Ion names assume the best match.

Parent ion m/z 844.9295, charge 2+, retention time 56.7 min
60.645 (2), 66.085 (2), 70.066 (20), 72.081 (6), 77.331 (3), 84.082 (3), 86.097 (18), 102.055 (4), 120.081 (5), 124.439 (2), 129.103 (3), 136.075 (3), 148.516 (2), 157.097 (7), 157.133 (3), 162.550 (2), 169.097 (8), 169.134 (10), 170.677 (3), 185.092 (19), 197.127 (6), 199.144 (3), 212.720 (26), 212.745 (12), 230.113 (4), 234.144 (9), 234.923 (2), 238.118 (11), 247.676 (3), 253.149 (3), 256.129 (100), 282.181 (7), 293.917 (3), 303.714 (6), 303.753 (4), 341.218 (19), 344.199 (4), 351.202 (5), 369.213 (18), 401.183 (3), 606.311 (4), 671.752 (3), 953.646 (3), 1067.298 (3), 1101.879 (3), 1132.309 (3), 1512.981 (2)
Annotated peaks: imm. P (70.066), imm. V (72.081), imm. K-NH3 (84.082), imm. L/I (86.097), imm. F (120.081), y1-H2O (129.103), a2 (157.097), int. PA (169.097), int. PV-CO (169.134), b2 (185.092), int. PV (197.127), y2 (234.144), b3-H2O (238.118), b3 (256.129), int. PAL (282.181), a4 (341.218), int. PVF (344.199), b4-H2O (351.202), b4 (369.213), y6 (606.311)
Peptide call: SPALPVFQQDSGLDSK, 0.90
Mass error: +1.6 ppm | Explained intensity: 72% | Backbone bonds with an ion: 5 of 15 | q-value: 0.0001

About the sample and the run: The specimen is from Fructobacillus tropaeoli. Recorded for this sample: strain: CRL 2034; material: cell-free extract; medium: MRSf; time: 24 h growth; extract: size-exclusion chromatography selenium peak fraction, trypsin digest. Enzyme used for proteolysis: trypsin. Instrument: Q Exactive HF; fragmentation: HCD.